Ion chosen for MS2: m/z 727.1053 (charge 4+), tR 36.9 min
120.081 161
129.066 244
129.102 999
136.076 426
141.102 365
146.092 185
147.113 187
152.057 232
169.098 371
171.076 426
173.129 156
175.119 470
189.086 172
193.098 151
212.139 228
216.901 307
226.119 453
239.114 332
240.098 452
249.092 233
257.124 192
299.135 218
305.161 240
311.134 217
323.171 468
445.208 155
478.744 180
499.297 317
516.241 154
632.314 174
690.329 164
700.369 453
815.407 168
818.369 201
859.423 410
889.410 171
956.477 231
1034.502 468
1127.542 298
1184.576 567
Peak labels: y1+ = 175.119, y4+ = 499.297, y6+ = 700.369, y7+ = 815.407, y10+ = 1127.542, y11+ = 1184.576, y19++ = 1034.502, b2+ = 189.086, b4+ = 445.208, b5+ = 516.241, b2-H2O+ = 171.076, b3-H2O+ = 299.135, internal PPQ = 323.171
Sequence: STQQAPPQPPVHSQTHGPSQDSNPLNR, 0.90
Modified residues: none
Chemical formula: C121H189N41O43
Backbone bonds with an ion: 10 of 26
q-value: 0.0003
Protein: Cell division control protein Cdc31, putative (AFUA_4G11160, Q4WQ09)
Protein positions: 57-83
Precursor neutral mass: 2904.392 Da
Order not shown by the fragments: S1-T2, P6-Q8, P9-H16, P18-Q20, S22-N23, P24-N26

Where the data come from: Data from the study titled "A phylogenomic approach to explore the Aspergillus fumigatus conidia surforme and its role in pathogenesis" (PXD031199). Conditions of this sample: material: conidial surface peptides (trypsin shaving); medium: potato dextrose agar. Digestion protease: trypsin. For these measurements the instrument was Q Exactive HF.